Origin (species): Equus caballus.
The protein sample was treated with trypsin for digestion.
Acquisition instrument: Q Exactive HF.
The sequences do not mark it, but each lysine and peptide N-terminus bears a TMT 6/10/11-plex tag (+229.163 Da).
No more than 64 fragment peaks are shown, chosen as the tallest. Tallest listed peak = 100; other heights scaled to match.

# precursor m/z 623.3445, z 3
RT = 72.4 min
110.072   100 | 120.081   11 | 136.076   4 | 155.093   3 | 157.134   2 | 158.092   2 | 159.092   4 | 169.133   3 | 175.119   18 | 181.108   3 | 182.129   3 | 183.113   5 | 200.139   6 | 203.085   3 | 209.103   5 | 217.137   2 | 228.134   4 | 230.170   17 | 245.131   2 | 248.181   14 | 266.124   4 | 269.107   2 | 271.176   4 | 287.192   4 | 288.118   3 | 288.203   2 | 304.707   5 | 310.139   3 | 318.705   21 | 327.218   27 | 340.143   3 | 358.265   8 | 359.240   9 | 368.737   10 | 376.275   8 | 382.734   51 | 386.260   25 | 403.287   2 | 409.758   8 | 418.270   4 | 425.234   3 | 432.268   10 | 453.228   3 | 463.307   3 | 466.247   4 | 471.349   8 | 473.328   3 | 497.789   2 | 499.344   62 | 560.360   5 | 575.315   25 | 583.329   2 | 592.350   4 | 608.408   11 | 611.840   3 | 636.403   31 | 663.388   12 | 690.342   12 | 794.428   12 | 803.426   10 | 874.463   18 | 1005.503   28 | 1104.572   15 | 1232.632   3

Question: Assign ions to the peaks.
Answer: 110.072 (H immonium) | 499.344 (b3) | 382.734 (b5++) | 636.403 (b4) | 1005.503 (y9) | 575.315 (y5) | 386.260 (b2) | 318.705 (b4++) | 175.119 (y1) | 874.463 (y8) | 230.170 (intact tag) | 1104.572 (y10) | 690.342 (y6) | 608.408 (a4) | 432.268 (b6++) | 803.426 (y7) | 359.240 (y3) | 471.349 (a3) | 358.265 (a2) | 200.139 (int. QV-CO) | 228.134 (int. QV) | 287.192 (b1) | 271.176 (y2-NH3) | 266.124 (int. HQ) | 1232.632 (y11) | 288.118 (int. SEA) | 203.085 (int. MA) | 158.092 (y1-NH3) | 497.789 (b7++) | 288.203 (y2)

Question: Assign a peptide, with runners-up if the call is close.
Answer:
1) GVLHQVMALDSEALR, probability 0.99